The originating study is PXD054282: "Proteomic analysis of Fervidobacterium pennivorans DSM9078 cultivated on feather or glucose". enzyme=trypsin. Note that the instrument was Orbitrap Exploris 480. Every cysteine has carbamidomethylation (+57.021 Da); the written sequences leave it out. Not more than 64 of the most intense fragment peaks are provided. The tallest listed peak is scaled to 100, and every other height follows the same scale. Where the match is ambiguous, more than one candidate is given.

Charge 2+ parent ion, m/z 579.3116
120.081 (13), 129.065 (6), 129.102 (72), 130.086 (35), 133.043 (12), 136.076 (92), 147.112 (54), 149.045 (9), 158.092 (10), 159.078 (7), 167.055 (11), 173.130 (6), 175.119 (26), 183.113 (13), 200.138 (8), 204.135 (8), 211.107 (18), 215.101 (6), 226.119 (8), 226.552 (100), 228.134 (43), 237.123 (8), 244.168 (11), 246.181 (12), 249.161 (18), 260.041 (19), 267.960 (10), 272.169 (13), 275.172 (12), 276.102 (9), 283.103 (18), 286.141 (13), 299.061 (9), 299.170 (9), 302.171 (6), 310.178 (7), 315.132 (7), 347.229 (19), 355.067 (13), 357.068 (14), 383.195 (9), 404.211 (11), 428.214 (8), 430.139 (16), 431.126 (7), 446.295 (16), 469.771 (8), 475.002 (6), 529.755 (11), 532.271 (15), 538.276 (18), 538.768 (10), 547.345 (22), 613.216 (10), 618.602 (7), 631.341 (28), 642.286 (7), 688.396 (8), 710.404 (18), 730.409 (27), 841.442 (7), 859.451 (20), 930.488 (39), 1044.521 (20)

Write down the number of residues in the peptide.
11 residues.

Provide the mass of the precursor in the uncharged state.
1156.609 Da, calculated as (m/z − 1.00728) × 2.

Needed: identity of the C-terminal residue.
K = lysine.

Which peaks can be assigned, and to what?
y1 +K (147.112), y2 +G (204.135), y3 +A (275.172), y4 +E (404.211), y5 +Q (532.271), y6 +V (631.341), y7 +V (730.409), y8 +E (859.451), y9 +A (930.488), y10 +N (1044.521), b2 +IN (228.134), b3 +A (299.170), b4 +E (428.214), y1-H2O (129.102), y1-NH3 (130.086), y8-H2O (841.442), b2-NH3 (211.107), a2 (200.138), int. NAE (315.132)

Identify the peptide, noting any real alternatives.
INAEVVQEAGK (0.99)
Probable co-eluting peptide: EGNM(+15.99)YTVTVK (2+, m/z 579.28): y2 (246.181), y3 (347.229), y4 (446.295), y5 (547.345), y6 (710.404)